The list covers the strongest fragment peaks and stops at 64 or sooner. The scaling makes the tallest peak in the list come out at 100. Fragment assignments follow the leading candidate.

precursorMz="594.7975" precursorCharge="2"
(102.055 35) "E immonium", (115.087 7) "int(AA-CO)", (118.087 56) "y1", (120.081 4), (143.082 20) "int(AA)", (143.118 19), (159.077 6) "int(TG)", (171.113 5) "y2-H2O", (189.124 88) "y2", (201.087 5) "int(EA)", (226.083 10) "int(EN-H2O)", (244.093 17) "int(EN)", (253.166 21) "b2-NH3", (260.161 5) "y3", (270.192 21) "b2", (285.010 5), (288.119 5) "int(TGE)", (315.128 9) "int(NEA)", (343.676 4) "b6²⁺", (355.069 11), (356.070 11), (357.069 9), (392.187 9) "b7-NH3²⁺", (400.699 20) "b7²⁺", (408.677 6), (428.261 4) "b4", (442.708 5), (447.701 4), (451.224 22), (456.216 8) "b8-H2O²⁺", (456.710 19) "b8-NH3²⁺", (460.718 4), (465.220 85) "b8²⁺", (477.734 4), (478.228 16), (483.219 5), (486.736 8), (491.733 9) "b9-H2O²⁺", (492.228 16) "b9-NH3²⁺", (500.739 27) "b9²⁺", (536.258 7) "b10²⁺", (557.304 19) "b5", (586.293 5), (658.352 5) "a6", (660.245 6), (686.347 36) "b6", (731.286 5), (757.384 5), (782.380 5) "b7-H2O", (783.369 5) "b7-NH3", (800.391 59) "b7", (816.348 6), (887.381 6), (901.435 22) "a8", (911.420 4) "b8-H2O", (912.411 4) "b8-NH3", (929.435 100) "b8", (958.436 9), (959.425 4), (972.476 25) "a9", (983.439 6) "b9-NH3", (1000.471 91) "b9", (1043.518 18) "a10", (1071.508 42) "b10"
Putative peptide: IRTGEENEAAV (prob. 0.99)
Error: +1.9 ppm
Explained intensity: 84%
Backbone bonds with an ion: 8 of 10
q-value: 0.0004
From protein: Nitrogen regulatory protein P-II (glnB, A0AAW9CYZ9)
Position in protein: 102-112

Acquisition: The study's record names Homo sapiens and Burkholderia thailandensis. The study applies BONCAT labelling (azidonorleucine incorporated through an engineered methionyl-tRNA synthetase, then biotin click chemistry and streptavidin enrichment) to Burkholderia thailandensis. It profiles the bacterial proteome during infection of A549 human lung epithelial cells and compares it with bacterial monoculture in LB. Input lysates and enriched eluates were analysed, with three biological replicates per condition for the quantitative comparison. Recorded for this sample: extract: total lysate (input); fraction: gel band 10. Digestion protease: trypsin. The mass spectrometer used for acquisition was Q Exactive.